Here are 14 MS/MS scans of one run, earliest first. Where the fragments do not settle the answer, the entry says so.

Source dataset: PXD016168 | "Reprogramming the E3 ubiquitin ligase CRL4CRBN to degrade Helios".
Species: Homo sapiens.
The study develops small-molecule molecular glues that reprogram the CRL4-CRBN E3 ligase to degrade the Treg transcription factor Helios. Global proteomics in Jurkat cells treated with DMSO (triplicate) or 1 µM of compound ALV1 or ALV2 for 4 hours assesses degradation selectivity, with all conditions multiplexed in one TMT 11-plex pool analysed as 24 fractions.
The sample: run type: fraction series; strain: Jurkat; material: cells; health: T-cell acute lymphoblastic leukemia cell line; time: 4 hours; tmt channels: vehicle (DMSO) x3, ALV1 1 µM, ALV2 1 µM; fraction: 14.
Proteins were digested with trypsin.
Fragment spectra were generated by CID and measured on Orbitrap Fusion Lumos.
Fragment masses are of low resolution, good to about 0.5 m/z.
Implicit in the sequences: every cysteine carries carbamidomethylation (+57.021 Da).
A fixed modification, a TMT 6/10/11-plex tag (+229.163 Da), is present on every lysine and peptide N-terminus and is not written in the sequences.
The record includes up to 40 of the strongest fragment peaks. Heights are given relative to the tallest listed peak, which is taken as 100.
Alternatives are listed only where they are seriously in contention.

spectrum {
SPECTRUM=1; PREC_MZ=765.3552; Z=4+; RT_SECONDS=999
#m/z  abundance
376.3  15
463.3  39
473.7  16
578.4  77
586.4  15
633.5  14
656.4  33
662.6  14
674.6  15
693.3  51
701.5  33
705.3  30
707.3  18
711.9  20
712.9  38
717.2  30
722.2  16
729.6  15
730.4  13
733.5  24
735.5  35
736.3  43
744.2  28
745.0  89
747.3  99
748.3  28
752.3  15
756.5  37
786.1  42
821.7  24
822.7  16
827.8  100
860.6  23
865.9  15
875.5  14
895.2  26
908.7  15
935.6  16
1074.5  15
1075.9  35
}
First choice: TLN(deam)GGSDAQDGNQPQHNGESNEDSK [moderate]
Ion assignments:
376.3,y1
463.3,y2
578.4,y3
707.3,y4
821.7,y5
908.7,y6
786.1,y12++
935.6,y15++
662.6,y16+++
705.3,y17+++
875.5,b7
1074.5,b9
745.0,b13++
1075.9,b19++
822.7,y5 isotope

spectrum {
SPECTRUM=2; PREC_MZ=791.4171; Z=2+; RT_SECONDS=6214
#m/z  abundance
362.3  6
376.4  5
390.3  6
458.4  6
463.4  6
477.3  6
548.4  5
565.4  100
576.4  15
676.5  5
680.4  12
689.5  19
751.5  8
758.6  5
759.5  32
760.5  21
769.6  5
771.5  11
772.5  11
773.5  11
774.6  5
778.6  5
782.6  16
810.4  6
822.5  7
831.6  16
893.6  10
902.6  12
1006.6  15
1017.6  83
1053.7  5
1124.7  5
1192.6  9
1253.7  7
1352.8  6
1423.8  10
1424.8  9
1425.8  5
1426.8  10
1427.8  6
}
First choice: CSVLAAAN(deam)SVFGR [very high]
Ion assignments:
565.4,y5
680.4,y6
751.5,y7
376.4,y7++
822.5,y8
893.6,y9
1006.6,y10
1192.6,y12
390.3,b1
477.3,b2
576.4,b3
689.5,b4
760.5,b5
831.6,b6
902.6,b7
1017.6,b8
782.6,precursor-H2O++

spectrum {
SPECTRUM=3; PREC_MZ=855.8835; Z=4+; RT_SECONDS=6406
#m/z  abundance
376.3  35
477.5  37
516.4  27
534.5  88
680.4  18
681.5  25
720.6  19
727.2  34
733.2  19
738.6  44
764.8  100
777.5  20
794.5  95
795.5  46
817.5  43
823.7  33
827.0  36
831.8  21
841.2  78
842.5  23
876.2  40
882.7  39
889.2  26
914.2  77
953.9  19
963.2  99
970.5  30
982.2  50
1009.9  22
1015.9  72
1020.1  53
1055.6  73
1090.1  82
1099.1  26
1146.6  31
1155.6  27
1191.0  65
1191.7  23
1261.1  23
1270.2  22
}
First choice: DS(ph)QDASAEQSDHDDEVASLASASGGFGTK [low]; DSQDAS(ph)AEQSDHDDEVASLASASGGFGTK [low]; DSQDASAEQS(ph)DHDDEVASLASASGGFGTK [very low]
The site of the modification is ambiguous.
Ion assignments (top candidate):
376.3,y1
477.5,y2
534.5,y3
681.5,y4
738.6,y5
795.5,y6
882.7,y7
970.5,b15++
1020.1,b16++
1055.6,b17++
1099.1,b18++
1155.6,b19++
1191.0,b20++
1270.2,b22++
516.4,y3-H2O
720.6,y5-H2O
777.5,y6-H2O
1261.1,b22-H2O++
831.8,precursor-H3PO4++++

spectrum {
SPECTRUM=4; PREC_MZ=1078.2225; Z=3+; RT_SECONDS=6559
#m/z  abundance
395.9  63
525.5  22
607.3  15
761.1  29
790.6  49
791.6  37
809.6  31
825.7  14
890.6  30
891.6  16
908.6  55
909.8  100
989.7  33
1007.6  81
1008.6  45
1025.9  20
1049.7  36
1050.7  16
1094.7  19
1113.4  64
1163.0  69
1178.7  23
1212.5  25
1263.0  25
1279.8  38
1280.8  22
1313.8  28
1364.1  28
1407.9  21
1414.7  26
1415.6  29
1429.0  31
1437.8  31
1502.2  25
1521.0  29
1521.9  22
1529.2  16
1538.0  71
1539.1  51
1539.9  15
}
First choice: EFTTTVVSCCPAELQTEGSN(deam)GKK at M+1 [low]
Ion assignments:
790.6,y3
395.9,y3++
1049.7,y6
525.5,y6++
1178.7,y7
1279.8,y8
1407.9,y9
1521.0,y10
761.1,y10++
825.7,y11++
909.8,y13++
989.7,y14++
1113.4,y16++
1163.0,y17++
1212.5,y18++
1263.0,y19++
1364.1,y21++
607.3,b3
809.6,b5
908.6,b6
1007.6,b7
1094.7,b8
1414.7,b10
1429.0,b22++
890.6,b6-H2O
891.6,b6-H2O isotope
1008.6,b7 isotope
1050.7,y6 isotope
1280.8,y8 isotope
1521.9,y10 isotope

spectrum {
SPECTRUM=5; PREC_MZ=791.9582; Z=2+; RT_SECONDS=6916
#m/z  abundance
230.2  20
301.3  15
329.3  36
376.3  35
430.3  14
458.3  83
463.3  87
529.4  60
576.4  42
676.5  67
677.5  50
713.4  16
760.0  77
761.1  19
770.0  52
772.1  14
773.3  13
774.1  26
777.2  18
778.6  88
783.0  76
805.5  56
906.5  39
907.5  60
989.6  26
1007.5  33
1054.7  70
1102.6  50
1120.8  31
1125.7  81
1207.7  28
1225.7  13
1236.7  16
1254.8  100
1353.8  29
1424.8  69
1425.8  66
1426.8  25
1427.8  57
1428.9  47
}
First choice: VEAFQ(deam)TTISK [very high]
Ion assignments:
376.3,y1
463.3,y2
576.4,y3
677.5,y4
778.6,y5
907.5,y6
1054.7,y7
1125.7,y8
1254.8,y9
329.3,b1
458.3,b2
529.4,b3
676.5,b4
805.5,b5
906.5,b6
1007.5,b7
1120.8,b8
1207.7,b9
1236.7,y9-H2O
989.6,b7-H2O
1102.6,b8-H2O
301.3,a1
430.3,a2
783.0,precursor-H2O++

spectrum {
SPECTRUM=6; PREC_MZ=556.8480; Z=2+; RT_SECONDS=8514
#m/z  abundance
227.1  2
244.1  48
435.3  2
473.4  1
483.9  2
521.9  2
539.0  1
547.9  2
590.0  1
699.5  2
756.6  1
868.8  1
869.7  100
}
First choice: AITIAGIPQ [moderate]
Ion assignments:
244.1,y2
756.6,b6
869.7,b7
547.9,precursor-H2O++

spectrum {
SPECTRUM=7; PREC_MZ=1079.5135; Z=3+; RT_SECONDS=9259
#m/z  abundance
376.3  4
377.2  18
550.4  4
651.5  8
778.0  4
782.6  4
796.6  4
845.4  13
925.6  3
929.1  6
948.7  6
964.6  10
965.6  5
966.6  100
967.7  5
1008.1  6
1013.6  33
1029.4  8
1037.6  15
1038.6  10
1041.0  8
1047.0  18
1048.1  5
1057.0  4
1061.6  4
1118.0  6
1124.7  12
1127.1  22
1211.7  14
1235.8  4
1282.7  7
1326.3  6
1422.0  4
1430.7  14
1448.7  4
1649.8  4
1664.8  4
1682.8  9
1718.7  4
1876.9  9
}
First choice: FPPPQELS(ph)QDSFGSQASSAPSMTSSK [high]
Ion assignments:
376.3,y1
550.4,y3
651.5,y4
782.6,y5
966.6,y7
1037.6,y8
1124.7,y9
1211.7,y10
1282.7,y11
778.0,y14++
377.2,b1
796.6,b5
925.6,b6
1448.7,b10
1682.8,b12
1013.6,b16++
1057.0,b17++
948.7,y7-H2O
1235.8,b9-H3PO4
1664.8,b12-H2O
929.1,b15-H3PO4++
964.6,b16-H3PO4++
1127.1,b19-H2O++
1430.7,y25++ or b10-H2O
1047.0,precursor-H3PO4+++
967.7,y7 isotope

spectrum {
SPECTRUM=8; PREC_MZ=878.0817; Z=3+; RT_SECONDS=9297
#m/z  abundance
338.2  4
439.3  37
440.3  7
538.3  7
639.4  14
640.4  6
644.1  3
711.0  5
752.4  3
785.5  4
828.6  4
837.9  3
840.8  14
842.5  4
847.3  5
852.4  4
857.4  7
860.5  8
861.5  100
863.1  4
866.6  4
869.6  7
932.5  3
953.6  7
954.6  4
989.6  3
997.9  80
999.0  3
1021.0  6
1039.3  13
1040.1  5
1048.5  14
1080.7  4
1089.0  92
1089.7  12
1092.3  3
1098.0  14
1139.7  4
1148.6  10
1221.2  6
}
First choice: LIEAEDN(deam)MNCQMSNITVTYR [low]; LIEAEDNMN(deam)CQMSNITVTYR [very low]
The site of the modification is ambiguous.
Ion assignments (top candidate):
338.2,y2
439.3,y3
538.3,y4
639.4,y5
752.4,y6
866.6,y7
953.6,y8
1089.0,y18++
785.5,b5
711.0,b10++
840.8,b12++
997.9,b15++
1048.5,b16++
1039.3,b16-H2O++
440.3,y3 isotope
640.4,y5 isotope
954.6,y8 isotope

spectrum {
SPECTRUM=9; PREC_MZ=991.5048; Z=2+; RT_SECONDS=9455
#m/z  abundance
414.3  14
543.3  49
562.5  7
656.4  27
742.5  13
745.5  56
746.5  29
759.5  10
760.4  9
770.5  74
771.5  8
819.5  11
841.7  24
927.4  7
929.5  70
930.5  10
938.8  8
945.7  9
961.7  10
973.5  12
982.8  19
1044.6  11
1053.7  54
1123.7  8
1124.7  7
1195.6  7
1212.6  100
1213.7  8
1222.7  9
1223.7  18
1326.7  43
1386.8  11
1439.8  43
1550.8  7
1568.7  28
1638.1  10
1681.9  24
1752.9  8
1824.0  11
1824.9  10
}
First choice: AIELNPAN(deam)AVYFCNR [very high]
Ion assignments:
759.5,y5
929.5,y7
1044.6,y8
1212.6,y10
1326.7,y11
1439.8,y12
1568.7,y13
1681.9,y14
841.7,y14++
414.3,b2
543.3,b3
656.4,b4
770.5,b5
938.8,b7
1053.7,b8
1124.7,b9
1223.7,b10
1386.8,b11
1195.6,y10-NH3
1550.8,y13-H2O
742.5,a5
982.8,precursor-H2O++
771.5,b5 isotope
930.5,y7 isotope
1213.7,y10 isotope

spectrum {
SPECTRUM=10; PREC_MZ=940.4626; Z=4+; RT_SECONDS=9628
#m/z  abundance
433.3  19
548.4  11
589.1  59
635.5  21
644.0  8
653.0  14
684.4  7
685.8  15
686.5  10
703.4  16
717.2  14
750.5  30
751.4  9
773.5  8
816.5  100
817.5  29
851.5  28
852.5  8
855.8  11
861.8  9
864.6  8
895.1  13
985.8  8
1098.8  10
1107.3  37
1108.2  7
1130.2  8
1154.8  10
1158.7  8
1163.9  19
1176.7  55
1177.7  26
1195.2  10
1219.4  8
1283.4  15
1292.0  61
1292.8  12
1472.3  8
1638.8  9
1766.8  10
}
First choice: DASEALPTDQLENNELNELQQPDLTDSDGK at M+1 [low]; DASEALPTDQLENN(deam)ELNELQQPDLTDSDGK [very low]; DASEALPTDQLEN(deam)NELNELQQPDLTDSDGK [very low]; DASEALPTDQLENNELN(deam)ELQQPDLTDSDGK [very low]
The 1 Da shift has two readings: isotope or deamidation.
Ion assignments (top candidate):
433.3,y2
548.4,y3
635.5,y4
750.5,y5
851.5,y6
1176.7,y9
589.1,y9++
653.0,y10++
717.2,y11++
773.5,y12++
895.1,y14++
1130.2,y18++
703.4,b5
816.5,b6
864.6,b14++
985.8,b16++
1107.3,b18++
1163.9,b19++
1292.0,b21++
1158.7,y9-H2O
1154.8,b19-H2O++
751.4,y5 isotope
817.5,b6 isotope
852.5,y6 isotope
1177.7,y9 isotope

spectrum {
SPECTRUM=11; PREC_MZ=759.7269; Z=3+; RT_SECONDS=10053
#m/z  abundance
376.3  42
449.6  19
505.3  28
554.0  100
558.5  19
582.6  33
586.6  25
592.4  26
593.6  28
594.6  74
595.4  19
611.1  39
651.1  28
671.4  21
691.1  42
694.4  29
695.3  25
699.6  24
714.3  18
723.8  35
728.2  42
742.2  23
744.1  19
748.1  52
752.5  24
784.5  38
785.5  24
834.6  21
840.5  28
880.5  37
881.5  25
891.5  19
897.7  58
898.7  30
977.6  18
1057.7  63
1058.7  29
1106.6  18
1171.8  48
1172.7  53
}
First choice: GALEALLCGGPQ(deam)GACSEK [high]
Ion assignments:
376.3,y1
505.3,y2
592.4,y3
752.5,y4
880.5,y6
1106.6,y8
554.0,y8++
582.6,y9++
611.1,y10++
691.1,y11++
671.4,b5
784.5,b6
897.7,b7
1057.7,b8
1171.8,b10
586.6,b10++
699.6,b12++
728.2,b13++
834.6,b15-H2O++
785.5,b6 isotope
881.5,y6 isotope
898.7,b7 isotope
1058.7,b8 isotope

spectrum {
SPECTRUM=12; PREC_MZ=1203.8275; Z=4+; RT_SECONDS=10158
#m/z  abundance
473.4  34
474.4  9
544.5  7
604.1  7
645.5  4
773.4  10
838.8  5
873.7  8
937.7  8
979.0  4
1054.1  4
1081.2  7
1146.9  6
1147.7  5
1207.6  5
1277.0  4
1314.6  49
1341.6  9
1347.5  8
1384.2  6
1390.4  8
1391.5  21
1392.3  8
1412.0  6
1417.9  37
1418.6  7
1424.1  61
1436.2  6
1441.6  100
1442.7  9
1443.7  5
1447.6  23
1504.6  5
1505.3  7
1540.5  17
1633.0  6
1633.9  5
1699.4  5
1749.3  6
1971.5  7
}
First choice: EFEVKDPELEAQGDDMVCDDPEAGEMTSENLVQTAPK at M+1 [high]
Ion assignments:
473.4,y2
544.5,y3
645.5,y4
773.4,y5
1441.6,y24++
1436.2,y35+++
604.1,b6++
873.7,b11++
937.7,b12++
1081.2,b15++
1146.9,b16++
1391.5,b20++
1504.6,b22++
1633.0,b25++
474.4,y2 isotope

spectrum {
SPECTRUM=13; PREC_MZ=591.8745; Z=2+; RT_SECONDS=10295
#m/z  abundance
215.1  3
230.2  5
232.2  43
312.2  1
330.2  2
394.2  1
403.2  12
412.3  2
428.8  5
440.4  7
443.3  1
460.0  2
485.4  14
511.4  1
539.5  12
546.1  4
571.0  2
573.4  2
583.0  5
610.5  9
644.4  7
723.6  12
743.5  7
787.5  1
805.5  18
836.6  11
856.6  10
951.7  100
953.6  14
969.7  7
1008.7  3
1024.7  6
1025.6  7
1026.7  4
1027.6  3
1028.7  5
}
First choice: PLVALLDGR [very high]
Ion assignments:
232.2,y2
644.4,y6
743.5,y7
856.6,y8
428.8,y8++
440.4,b2
539.5,b3
610.5,b4
723.6,b5
836.6,b6
951.7,b7
1008.7,b8
215.1,y2-NH3
330.2,y3-NH3
443.3,y4-NH3
412.3,a2
583.0,precursor-H2O++

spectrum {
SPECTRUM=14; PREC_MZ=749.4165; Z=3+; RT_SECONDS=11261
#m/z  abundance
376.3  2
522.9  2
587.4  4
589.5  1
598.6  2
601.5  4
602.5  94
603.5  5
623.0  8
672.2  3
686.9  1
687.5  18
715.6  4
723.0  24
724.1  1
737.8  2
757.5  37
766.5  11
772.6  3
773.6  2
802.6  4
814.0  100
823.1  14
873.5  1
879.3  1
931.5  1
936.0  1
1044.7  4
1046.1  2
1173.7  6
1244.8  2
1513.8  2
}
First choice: PYVLNDLEAEASLPEK [very high]
Ion assignments:
602.5,y3
715.6,y4
802.6,y5
589.5,b3
1044.7,b7
1173.7,b8
587.4,b8++
1244.8,b9
623.0,b9++
687.5,b10++
723.0,b11++
766.5,b12++
823.1,b13++
757.5,b12-H2O++
814.0,b13-H2O++
603.5,y3 isotope